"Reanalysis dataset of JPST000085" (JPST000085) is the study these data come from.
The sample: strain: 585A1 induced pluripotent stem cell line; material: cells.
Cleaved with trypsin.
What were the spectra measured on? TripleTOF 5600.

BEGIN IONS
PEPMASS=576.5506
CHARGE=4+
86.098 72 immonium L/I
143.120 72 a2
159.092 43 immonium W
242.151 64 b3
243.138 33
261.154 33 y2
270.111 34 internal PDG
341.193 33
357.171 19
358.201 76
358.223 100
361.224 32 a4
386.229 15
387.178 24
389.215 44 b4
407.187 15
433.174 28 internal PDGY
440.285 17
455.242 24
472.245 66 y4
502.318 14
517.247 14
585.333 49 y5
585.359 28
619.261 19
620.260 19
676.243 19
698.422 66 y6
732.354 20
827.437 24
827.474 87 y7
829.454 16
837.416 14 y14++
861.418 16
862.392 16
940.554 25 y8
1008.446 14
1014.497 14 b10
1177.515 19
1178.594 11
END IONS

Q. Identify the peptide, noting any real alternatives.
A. GLAFIQDPDGYWIEILNPNK - 99%

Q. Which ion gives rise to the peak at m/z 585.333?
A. m/z 585.333 is assigned as y5, that is, the last 5 residues (LNPNK), charge 1+.

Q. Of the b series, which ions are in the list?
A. b3, b4 and b10.